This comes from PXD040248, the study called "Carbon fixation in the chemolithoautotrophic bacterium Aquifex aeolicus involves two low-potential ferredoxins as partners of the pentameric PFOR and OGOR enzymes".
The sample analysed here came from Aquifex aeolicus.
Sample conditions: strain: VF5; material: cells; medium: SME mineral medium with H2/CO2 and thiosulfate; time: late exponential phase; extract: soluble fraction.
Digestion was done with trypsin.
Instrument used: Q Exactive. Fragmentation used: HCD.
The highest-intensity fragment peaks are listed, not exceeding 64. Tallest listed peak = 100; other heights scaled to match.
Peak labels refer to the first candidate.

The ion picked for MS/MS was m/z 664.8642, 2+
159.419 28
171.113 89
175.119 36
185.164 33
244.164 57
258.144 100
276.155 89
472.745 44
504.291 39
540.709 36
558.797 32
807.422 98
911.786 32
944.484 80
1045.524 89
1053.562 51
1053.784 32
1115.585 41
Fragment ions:
276.155 y2
807.422 y7
944.484 y8
472.745 y8++
1045.524 y9
171.113 b2
1053.562 b10
258.144 y2-H2O
504.291 b5-H2O
Call: AVLTHGFIVDEK (0.90)
Theoretical neutral mass: 1327.7136 Da
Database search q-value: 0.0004
From protein: Isoleucine--tRNA ligase (ileS, O66651)